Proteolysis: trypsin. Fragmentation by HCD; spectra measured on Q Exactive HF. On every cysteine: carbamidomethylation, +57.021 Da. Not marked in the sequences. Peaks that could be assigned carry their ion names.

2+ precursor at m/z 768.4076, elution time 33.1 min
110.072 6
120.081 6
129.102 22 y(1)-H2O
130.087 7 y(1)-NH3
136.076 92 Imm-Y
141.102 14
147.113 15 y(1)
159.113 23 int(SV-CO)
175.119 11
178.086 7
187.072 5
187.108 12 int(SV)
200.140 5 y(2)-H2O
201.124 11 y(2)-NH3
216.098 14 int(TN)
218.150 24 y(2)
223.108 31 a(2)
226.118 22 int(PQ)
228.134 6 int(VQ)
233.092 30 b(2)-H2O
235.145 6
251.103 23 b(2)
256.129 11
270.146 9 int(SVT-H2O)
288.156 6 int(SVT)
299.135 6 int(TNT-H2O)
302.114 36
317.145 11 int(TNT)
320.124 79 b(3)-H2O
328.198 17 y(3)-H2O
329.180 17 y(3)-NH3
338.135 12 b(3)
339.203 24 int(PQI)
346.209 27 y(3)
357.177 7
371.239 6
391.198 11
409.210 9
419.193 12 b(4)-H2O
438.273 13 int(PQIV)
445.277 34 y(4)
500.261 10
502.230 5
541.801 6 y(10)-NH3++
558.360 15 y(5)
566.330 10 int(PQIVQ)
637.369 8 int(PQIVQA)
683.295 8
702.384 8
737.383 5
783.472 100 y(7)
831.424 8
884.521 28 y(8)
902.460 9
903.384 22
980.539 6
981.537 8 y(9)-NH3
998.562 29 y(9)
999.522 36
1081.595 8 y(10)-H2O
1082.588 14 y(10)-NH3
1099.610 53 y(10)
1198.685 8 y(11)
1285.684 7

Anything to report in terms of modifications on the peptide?
No, nothing to report.

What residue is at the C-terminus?
The residue is lysine (K).

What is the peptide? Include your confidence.
YSSVTNTPQIVQAK 99%

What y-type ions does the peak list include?
y1, y2, y3, y4, y5, y7, y8, y9, y10 and y11.